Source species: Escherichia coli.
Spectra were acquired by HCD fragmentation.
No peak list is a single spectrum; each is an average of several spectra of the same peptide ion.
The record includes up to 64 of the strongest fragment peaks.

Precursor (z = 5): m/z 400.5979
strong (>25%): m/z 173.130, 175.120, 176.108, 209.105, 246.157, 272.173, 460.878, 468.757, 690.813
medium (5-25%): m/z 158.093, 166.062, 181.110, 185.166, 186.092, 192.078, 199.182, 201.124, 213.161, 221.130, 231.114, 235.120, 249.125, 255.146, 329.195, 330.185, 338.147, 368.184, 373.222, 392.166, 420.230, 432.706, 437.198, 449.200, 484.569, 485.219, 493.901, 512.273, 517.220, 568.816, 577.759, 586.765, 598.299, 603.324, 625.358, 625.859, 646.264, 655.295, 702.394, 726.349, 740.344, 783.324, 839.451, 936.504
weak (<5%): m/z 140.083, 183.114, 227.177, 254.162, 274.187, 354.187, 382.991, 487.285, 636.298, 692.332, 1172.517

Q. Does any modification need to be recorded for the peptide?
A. No modifications to list.

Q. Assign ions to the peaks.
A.
175.12  y1 +R
272.17  y2 +P
373.22  y3 +T
209.11  b2 +AH
338.15  b3 +E
485.22  b4 +F
598.30  b5 +L
368.18  b6^2 +H
432.71  b7^2 +E
690.81  b11^2
460.88  b11^3
740.34  b12^2 +V
493.90  b12^3
158.09  y1-17
254.16  y2-18
255.15  y2-17
692.33  y11-18^2
181.11  a2
221.13  internal FT-28
231.11  internal FT-18
249.13  internal FT
517.22  internal MNRD

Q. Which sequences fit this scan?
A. AHEFLHEMNRDVFTPR
ID confidence: 99%
Runners-up: n/a

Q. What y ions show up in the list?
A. y1, y2 and y3.